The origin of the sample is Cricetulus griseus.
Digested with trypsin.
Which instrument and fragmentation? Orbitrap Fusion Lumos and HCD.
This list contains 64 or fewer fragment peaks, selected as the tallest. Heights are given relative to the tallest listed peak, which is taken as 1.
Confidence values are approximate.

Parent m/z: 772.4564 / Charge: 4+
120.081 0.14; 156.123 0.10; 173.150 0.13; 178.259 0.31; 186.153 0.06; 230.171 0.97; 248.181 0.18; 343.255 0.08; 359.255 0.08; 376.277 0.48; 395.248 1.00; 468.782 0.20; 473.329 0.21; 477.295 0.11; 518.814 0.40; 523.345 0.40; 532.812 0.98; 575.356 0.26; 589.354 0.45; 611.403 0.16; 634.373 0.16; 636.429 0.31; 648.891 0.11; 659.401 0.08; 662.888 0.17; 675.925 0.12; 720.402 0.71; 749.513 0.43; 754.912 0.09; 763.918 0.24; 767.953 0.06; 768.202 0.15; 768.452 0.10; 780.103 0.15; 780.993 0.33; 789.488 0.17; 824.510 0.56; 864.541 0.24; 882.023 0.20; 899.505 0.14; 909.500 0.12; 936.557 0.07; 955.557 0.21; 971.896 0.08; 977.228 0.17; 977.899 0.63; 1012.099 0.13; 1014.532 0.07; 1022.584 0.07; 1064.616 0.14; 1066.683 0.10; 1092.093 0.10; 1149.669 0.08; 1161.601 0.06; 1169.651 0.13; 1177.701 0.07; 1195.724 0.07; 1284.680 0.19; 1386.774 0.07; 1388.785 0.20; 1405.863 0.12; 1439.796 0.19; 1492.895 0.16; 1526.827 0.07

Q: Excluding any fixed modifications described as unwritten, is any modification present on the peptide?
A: Yes, the following: a TMT 6/10/11-plex tag on the N-terminus, a TMT 6/10/11-plex tag on K2, a TMT 6/10/11-plex tag on K13 and a TMT 6/10/11-plex tag on K18.

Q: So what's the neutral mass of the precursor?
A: Neutral mass = 4 × (m/z − 1.00728) = 3085.796 Da.

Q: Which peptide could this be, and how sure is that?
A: (tmt)-SK(tmt)DFQLFDSPIEK(tmt)DLLFK(tmt), probability 99%

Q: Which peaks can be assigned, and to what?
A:
376.28	y1
523.35	y2
636.43	y3
749.51	y4
864.54	y5
611.40	y6++
675.93	y7++
780.99	y9++
824.51	y10++
882.02	y11++
955.56	y12++
1012.10	y13++
1149.67	y15++
789.49	b3
395.25	b3++
936.56	b4
468.78	b4++
1064.62	b5
532.81	b5++
1177.70	b6
589.35	b6++
662.89	b7++
1439.80	b8
720.40	b8++
1526.83	b9
763.92	b9++
1169.65	b14++
780.10	b14+++
754.91	b9-H2O++
767.95	prec-H2O++++
768.20	prec-NH3++++
120.08	Imm-F
230.17	cleaved tag
768.45	prec-NH3++++ iso1

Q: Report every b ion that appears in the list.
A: b3, b4, b5, b6, b7, b8, b9 and b14.

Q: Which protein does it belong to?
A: Serotransferrin (I79_003225, G3GZG6), residues 879 to 896 (shared; other genes: 3).

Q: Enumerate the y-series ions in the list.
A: y1, y2, y3, y4, y5, y6, y7, y9, y10, y11, y12, y13 and y15.